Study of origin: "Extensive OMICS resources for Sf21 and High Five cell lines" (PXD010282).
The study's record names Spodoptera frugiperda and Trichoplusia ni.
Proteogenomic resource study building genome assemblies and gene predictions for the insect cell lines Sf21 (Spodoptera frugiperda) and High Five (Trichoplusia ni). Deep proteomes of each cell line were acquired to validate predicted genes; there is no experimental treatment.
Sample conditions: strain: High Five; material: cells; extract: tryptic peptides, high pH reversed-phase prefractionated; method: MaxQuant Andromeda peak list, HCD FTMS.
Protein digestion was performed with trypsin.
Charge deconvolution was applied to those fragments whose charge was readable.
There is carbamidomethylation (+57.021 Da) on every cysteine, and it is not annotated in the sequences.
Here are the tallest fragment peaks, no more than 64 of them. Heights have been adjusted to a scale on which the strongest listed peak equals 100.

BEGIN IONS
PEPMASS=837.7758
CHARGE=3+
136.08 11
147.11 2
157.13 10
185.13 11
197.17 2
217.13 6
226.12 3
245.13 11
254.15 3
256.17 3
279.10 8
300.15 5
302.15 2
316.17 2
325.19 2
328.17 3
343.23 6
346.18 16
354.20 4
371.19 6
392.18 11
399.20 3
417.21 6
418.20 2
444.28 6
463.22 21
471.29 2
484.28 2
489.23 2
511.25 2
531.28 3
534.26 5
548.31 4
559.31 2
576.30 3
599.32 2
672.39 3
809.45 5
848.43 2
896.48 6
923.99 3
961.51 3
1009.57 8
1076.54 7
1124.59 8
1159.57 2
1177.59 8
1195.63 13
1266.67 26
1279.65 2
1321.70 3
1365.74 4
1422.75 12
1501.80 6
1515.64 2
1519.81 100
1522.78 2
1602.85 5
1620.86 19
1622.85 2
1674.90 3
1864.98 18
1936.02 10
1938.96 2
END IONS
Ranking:
- ALYDIAPFTPGVAADLSHLDTPVK (98%)
Chemical formula: C116H179N27O35
Matched intensity: 85%
Cleavages seen: 19 of 23
Species: Trichoplusia ni
Order not fixed by the main ion series: A1-L2, Y3-D4, P7-F8, P22-V23
Annotated peaks:
- Y immonium, 136.08
- y1+, 147.11
- a2+, 157.13
- b2+, 185.13
- int PF-CO, 217.13
- int PF, 245.13
- int PGV, 254.15
- int YD, 279.10
- int DIA, 300.15
- int APF, 316.17
- int PGVA, 325.19
- int PFT-H2O, 328.17
- y3+, 343.23
- int PFT, 346.18
- int AADL, 371.19
- int LYD, 392.18
- int APFT, 417.21
- y4+, 444.28
- b4+, 463.22
- int PGVAAD, 511.25
- a5+, 548.31
- y5+, 559.31
- b5+, 576.30
- int PFTPGV, 599.32
- y6+, 672.39
- y7+, 809.45
- y8+, 896.48
- y18-H2O++, 923.99
- y9+, 1009.57
- y10+, 1124.59
- y11+, 1195.63
- y12+, 1266.67
- y13+, 1365.74
- y14+, 1422.75
- y15-H2O+, 1501.80
- y15+, 1519.81
- y16-H2O+, 1602.85
- y16+, 1620.86
- y18+, 1864.98
- y19+, 1936.02